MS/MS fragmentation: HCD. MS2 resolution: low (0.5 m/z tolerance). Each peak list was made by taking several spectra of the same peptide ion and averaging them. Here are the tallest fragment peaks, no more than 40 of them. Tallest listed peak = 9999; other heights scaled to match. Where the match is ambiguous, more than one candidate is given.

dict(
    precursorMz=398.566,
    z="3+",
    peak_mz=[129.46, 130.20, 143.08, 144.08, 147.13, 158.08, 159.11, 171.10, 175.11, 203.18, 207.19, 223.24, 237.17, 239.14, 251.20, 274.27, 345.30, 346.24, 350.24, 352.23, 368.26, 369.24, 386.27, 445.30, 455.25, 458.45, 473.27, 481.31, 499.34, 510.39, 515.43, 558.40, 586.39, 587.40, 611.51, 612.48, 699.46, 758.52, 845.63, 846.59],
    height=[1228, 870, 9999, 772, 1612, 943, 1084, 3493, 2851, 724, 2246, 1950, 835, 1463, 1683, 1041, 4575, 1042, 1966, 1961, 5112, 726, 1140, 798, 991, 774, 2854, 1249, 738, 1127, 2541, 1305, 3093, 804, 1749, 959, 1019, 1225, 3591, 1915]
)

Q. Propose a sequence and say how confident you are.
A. MVHIPTGIAVR - 99%

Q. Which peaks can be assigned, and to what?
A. 368.26 = b3+ | 345.30 = y3+ | 175.11 = y1+ | 515.43 = y5+ | 350.24 = b3-H2O+ | 481.31 = b4+ | 510.39 = b10++ | 274.27 = y2+ | 458.45 = y4+ | 369.24 = b3+ 13C | 203.18 = a2+

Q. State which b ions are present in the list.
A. b3, b4 and b10.

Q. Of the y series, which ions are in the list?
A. y1, y2, y3, y4 and y5.

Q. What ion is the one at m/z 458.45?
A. m/z 458.45 is y4+: the last 4 residues (IAVR), charge 1+.